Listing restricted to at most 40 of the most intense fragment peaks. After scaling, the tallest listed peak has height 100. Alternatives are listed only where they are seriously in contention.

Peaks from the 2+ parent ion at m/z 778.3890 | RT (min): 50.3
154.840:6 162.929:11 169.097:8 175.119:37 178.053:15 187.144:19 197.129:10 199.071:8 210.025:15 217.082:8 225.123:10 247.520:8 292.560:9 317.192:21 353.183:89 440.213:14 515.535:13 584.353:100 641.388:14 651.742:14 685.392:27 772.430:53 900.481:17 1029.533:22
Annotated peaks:
584.353	y6
353.183	b3
772.430	y8
175.119	y1
685.392	y7
1029.533	y10
317.192	y3
900.481	y9
440.213	b4
225.123	b2
197.129	a2
199.071	internal SE-18
217.082	internal SE
169.097	internal PA
Potential peptides:
#1 (-17.03)-QLQSSEQSTPAVAAR: confident, 99%
Modified residues: cyclisation to pyroglutamate on the N-terminus; Chemical formula: C64H106N20O25; Calculated mass: 1554.7638 Da; Precursor mass error: -0.2 ppm; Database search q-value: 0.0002; Order taken from the database: Q1-L2, P10-V12

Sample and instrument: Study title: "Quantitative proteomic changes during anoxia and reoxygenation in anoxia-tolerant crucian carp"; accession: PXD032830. Sample conditions: organism: Carassius carassius. The digesting enzyme was trypsin. Instrument: Q Exactive.